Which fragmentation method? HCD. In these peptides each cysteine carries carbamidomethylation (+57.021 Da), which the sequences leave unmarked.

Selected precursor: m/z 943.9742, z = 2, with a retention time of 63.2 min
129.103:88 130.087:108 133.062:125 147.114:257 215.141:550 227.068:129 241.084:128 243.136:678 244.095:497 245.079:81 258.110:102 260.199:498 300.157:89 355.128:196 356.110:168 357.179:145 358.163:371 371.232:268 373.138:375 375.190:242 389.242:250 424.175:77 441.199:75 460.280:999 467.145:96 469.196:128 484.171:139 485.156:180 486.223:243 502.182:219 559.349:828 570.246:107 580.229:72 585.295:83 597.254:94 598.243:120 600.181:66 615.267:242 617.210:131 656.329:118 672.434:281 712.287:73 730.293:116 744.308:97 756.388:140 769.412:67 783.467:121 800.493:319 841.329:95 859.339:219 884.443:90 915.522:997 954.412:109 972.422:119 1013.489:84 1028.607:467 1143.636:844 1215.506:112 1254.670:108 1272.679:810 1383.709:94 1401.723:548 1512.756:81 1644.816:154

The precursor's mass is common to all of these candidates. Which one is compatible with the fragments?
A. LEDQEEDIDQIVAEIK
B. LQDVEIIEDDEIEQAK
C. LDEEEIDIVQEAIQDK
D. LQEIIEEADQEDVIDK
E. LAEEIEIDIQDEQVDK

Pick A, LEDQEEDIDQIVAEIK. b and y ions matched to peaks: 21 for A, 3 for B, 2 for C, 1 for D and 1 for E.

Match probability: 0.99
Peaks accounted for:
- 129.103: y1-H2O
- 130.087: y1-NH3
- 147.114: y1
- 215.141: a2
- 227.068: ED-H2O internal
- 243.136: b2
- 244.095: DQ internal
- 245.079: ED internal
- 258.110: QE internal
- 260.199: y2
- 300.157: VAE internal
- 355.128: EDQ-H2O internal
- 357.179: IDQ internal
- 358.163: b3
- 371.232: y3-H2O
- 373.138: EDQ internal
- 389.242: y3
- 460.280: y4
- 469.196: b4-NH3
- 486.223: b4
- 502.182: EDQE internal
- 559.349: y5
- 597.254: b5-H2O
- 598.243: b5-NH3
- 615.267: b5
- 672.434: y6
- 744.308: b6
- 756.388: y13-H2O(2+)
- 783.467: y7-NH3
- 800.493: y7
- 841.329: b7-H2O
- 859.339: b7
- 915.522: y8
- 954.412: b8-H2O
- 972.422: b8
- 1028.607: y9
- 1143.636: y10
- 1215.506: b10
- 1254.670: y11-H2O
- 1272.679: y11
- 1383.709: y12-H2O
- 1401.723: y12
- 1512.756: y13-NH3
- 1644.816: y14